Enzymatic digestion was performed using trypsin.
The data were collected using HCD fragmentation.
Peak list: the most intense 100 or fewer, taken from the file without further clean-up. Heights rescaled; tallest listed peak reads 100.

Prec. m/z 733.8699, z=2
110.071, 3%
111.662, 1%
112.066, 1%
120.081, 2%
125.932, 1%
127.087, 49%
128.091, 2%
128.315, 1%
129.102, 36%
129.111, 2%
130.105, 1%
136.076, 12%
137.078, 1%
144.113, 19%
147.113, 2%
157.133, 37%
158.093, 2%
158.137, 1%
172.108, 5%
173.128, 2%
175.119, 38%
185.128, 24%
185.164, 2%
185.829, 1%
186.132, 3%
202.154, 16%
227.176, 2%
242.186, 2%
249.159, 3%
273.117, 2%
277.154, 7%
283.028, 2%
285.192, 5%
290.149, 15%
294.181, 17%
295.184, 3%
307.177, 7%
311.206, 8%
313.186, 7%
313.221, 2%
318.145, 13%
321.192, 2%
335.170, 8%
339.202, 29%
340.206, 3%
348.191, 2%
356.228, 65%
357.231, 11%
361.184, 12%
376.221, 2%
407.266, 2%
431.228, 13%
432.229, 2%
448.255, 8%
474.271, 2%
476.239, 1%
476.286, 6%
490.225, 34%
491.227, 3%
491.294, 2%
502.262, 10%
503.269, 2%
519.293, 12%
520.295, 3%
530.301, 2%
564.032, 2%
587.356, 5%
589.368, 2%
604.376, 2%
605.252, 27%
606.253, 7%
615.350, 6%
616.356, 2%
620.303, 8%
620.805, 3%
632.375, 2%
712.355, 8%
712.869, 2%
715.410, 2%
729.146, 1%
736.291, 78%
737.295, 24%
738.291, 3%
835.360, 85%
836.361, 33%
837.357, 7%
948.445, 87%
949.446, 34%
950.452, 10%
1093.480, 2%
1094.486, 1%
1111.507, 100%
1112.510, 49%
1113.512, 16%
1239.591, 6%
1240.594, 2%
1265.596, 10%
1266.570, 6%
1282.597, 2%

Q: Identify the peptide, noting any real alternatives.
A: [Carbamyl]-ALKYLVMDEADR (prob. 0.98)

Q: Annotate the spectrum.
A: Imm-Y at 136.076, Imm-Y 13C at 137.078, y1-NH3 at 158.093, y1 at 175.119, internal LK at 242.186, internal YL-CO at 249.159, y2-NH3 at 273.117, internal YL at 277.154, y2 at 290.149, b3-NH3 at 339.202, b3-NH3 13C at 340.206, b3 at 356.228, b3 13C at 357.231, y3 at 361.184, internal YLV at 376.221, y4 at 490.225, y4 13C at 491.227, a4 at 491.294, b4-NH3 at 502.262, b4-NH3 13C at 503.269, b4 at 519.293, b4 13C at 520.295, y5 at 605.252, y5 13C at 606.253, b5-NH3 at 615.350, b5-NH3 13C at 616.356, y10(2+) at 620.303, y10(2+) 13C at 620.805, b5 at 632.375, y6 at 736.291, y6 13C at 737.295, y7 at 835.360, y7 13C at 836.361, y8 at 948.445, y8 13C at 949.446, y8 13C2 at 950.452, y9 at 1111.507, y9 13C at 1112.510, y9 13C2 at 1113.512, y10 at 1239.591, y10 13C at 1240.594